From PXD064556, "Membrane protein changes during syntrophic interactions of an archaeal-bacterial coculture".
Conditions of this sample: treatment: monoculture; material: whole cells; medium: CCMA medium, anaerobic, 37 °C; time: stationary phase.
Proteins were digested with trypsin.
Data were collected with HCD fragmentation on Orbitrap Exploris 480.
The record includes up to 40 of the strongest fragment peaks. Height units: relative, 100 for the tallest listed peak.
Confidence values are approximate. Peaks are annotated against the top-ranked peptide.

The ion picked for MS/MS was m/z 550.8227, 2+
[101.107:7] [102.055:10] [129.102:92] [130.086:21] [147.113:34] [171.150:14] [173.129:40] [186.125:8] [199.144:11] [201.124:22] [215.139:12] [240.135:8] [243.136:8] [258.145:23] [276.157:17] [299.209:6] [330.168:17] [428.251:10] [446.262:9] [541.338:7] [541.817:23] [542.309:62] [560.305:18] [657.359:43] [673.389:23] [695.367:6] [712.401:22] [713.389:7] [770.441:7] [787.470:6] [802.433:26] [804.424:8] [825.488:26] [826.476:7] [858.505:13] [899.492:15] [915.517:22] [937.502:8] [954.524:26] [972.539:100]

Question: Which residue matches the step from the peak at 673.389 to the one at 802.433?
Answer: Observed difference: 129.044. Matching residue: glutamate (E). Residue mass: 129.043.

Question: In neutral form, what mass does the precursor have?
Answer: By the relation M = (m/z − 1.00728) × 2, M is 1099.631 Da.

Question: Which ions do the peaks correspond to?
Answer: 147.113 [y1], 276.157 [y2], 446.262 [y4], 560.305 [y5], 673.389 [y6], 802.433 [y7], 915.517 [y8], 972.539 [y9], 186.125 [b2], 299.209 [b3], 428.251 [b4], 541.338 [b5], 712.401 [b7], 825.488 [b8], 954.524 [b9], 129.102 [y1-H2O], 130.086 [y1-NH3], 258.145 [y2-H2O], 937.502 [b9-NH3], 101.107 [a1], 541.817 [prec-H2O²⁺], 542.309 [prec-NH3²⁺], 215.139 [internal LE-CO], 243.136 [internal LE], 102.055 [imm. E]

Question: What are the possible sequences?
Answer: {"KGLEINGLEK": "99%"}

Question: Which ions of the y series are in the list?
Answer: y1, y2, y4, y5, y6, y7, y8 and y9.